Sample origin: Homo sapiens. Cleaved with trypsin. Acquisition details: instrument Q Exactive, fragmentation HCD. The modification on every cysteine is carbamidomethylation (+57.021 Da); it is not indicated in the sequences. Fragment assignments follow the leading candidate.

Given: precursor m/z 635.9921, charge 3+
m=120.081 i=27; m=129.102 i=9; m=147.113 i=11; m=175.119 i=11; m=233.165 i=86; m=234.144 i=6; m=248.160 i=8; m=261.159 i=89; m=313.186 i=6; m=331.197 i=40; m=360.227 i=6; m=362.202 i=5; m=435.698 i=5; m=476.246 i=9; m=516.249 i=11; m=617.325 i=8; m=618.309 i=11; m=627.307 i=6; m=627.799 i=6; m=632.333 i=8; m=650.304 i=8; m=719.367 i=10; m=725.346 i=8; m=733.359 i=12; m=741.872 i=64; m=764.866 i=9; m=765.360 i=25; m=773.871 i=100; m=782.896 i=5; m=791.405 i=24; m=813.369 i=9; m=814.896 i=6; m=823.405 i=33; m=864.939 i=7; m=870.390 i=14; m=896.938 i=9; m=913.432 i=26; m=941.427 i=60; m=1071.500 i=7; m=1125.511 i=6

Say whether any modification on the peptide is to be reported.
Yes, the peptide bears oxidation on M9.

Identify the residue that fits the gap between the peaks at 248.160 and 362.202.
The residue matching the gap of 114.042 is asparagine (N), residue mass 114.043.

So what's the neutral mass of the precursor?
1904.954 Da, found by subtracting 1.00728 from the m/z and multiplying the difference by 3.

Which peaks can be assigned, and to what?
  120.08 immonium F
  129.10 y1-H2O
  147.11 y1
  233.17 a2
  248.16 y2
  261.16 b2
  360.23 b3
  362.20 y3
  476.25 y4
  516.25 y14+++
  632.33 y6
  719.37 y7
  725.35 y13++
  741.87 y14-CH4SO++
  764.87 y14-H2O++
  765.36 y14-NH3++
  773.87 y14++
  791.41 y15-CH4SO++
  814.90 y15-NH3++
  823.41 y15++
  864.94 y16-CH4SO++
  896.94 y16++

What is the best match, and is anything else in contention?
IFVPARNNM(+15.99)QSGVNNTK [very strong, 99%]